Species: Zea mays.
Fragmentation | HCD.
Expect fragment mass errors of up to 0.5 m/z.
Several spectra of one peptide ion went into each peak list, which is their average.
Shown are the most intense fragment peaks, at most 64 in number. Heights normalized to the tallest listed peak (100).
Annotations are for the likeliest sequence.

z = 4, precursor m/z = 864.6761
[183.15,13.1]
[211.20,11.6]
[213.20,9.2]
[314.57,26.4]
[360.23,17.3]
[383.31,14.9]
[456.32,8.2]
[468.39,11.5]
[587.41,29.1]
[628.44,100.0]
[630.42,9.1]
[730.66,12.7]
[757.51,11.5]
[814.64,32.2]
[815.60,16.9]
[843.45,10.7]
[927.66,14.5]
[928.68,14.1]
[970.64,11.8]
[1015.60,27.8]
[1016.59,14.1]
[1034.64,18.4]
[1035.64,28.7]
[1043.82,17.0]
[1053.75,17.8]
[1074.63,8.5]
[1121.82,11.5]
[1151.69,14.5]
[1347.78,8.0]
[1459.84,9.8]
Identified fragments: 628.44 y6+ | 814.64 y8+ or b22+++ | 587.41 b5+ | 1015.60 y10+ | 1034.64 y20-H2O++ | 1043.82 y20++ | 1016.59 y10+ M+1 | 757.51 y7+ | 456.32 b4-H2O+
Sequence: NPFDLPLEQSNDSVVVHAHDILNSGEPATSPR (confidence 60%)